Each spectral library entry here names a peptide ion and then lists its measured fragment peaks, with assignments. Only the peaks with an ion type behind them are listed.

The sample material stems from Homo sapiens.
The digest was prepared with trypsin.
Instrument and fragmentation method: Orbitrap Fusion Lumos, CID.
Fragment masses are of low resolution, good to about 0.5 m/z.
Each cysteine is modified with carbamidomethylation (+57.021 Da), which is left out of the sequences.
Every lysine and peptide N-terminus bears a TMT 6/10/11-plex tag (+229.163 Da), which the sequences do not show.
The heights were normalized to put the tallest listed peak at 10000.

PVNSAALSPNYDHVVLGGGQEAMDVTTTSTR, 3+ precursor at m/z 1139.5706
627.40  790 b4,
666.36  773 y6,
765.48  2505 y7,
769.53  1124 b6,
784.48  2396 y22(3+),
798.48  7222 b13(2+),
848.02  7700 b14(2+),
880.46  980 y8,
882.67  2529 b7,
883.62  783 b7 13C,
897.65  7319 b15(2+),
954.15  4995 b16(2+),
969.70  4053 b8,
980.06  1114 y19(2+),
982.63  1810 b17(2+),
1011.32  1929 b18(2+),
1082.58  1862 y10,
1103.68  1488 b20(2+),
1168.15  1726 b21(2+),
1211.69  1515 y11,
1224.70  1427 y23(2+),
1268.23  745 y24(2+),
1269.29  1024 b23(2+),
1326.72  2659 b24(2+) or b11-NH3,
1343.80  977 b11,
1376.35  1649 b25(2+),
1396.74  1863 y13,
1426.81  912 b26(2+),
1453.77  3281 y14,
1458.82  4482 b12,
1510.74  10000 y15,
1511.72  1526 y15 13C,
1623.87  6343 y16,
1624.79  872 y16 13C,
1722.95  6558 y17,
1723.93  854 y17 13C,
1822.02  1154 y18
Est. probability: 0.99